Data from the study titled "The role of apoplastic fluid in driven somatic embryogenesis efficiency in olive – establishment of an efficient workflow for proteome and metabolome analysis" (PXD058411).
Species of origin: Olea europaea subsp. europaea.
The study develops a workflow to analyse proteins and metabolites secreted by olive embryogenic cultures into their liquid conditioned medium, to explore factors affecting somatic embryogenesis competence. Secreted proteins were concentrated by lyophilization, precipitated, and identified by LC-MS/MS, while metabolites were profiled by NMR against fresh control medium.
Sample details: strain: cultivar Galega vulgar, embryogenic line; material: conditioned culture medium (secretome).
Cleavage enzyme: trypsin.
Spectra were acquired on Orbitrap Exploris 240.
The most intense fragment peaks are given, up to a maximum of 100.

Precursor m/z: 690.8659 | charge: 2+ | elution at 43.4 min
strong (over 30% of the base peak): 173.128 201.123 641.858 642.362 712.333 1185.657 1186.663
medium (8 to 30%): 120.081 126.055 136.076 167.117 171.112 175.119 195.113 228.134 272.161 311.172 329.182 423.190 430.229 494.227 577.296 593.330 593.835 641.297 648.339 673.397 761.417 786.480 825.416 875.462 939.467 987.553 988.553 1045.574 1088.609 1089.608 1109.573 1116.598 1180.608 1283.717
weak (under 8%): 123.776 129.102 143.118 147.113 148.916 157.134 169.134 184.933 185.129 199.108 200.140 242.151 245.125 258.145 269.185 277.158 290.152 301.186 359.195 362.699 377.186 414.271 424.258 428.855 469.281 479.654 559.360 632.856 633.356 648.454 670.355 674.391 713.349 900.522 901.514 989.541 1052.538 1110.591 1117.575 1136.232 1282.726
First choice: SLAGLNLAFAM[Oxidation]EK (firm, 99%)
Precursor mass error: +3.9 ppm
Share of listed intensity explained: 43%
Backbone bonds with an ion: 10 of 12
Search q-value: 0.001
Precursor neutral mass: 1379.717 Da
Specificity: one end was not made by the enzyme
Matched peaks:
147.113	y1 +K
423.190	y3 +M[Oxidation]E
494.227	y4 +A
641.297	y5 +F
712.333	y6 +A
825.416	y7 +L
939.467	y8 +N
1052.538	y9 +L
1109.573	y10 +G
1180.608	y11 +A
201.123	b2 +SL
272.161	b3 +A
329.182	b4 +G
129.102	y1-H2O
258.145	y2-H2O
359.195	y3-CH4SO
430.229	y4-CH4SO
577.296	y5-CH4SO
648.339	y6-CH4SO
761.417	y7-CH4SO
875.462	y8-CH4SO
988.553	y9-CH4SO
1045.574	y10-CH4SO
1116.598	y11-CH4SO
311.172	b4-H2O
424.258	b5-H2O
173.128	a2
301.186	a4
242.151	internal-LAG
290.152	internal-AFA
120.081	immonium F